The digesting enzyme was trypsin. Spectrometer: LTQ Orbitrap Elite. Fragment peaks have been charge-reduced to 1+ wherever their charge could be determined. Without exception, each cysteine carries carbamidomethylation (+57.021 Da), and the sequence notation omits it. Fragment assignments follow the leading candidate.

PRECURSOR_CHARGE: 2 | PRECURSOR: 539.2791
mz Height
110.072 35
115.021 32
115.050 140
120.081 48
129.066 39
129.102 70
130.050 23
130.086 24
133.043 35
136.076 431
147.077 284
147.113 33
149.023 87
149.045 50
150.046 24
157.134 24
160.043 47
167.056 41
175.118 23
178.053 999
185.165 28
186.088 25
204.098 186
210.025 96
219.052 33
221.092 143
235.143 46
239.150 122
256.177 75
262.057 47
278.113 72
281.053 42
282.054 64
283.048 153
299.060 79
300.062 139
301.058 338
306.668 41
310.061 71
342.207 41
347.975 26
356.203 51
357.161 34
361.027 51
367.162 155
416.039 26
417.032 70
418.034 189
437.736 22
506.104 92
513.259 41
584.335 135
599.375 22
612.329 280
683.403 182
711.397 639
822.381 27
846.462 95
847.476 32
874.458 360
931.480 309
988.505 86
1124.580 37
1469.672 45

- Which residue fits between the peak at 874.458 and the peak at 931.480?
  Difference 57.022, in line with glycine (G) (residue mass 57.021).

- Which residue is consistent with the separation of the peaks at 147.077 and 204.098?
  The peaks are 57.021 apart, matching glycine (G) with residue mass 57.021.

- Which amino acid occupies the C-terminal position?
  The residue is alanine (A).

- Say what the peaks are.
  711.397: b6+; 136.076: imm Y; 874.458: b7+; 931.480: b8+; 147.077: y2+; 612.329: b5+; 204.098: y3+; 683.403: a6+; 367.162: y4+; 221.092: internal YG; 115.050: internal GG; 584.335: a5+; 239.150: b2-NH3+; 846.462: a7+; 988.505: b9+; 256.177: b2+; 278.113: internal YGG; 356.203: b6++; 513.259: b4+; 306.668: b5++; 129.066: y2-H2O+; 133.043: imm C(cam); 357.161: internal PCV; 822.381: y8+; 186.088: y3-H2O+; 437.736: b7++

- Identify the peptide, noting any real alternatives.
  {"VRPCVVYGGA": "99%"}

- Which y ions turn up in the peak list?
  y2, y3, y4 and y8.

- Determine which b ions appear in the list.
  b2, b4, b5, b6, b7, b8 and b9.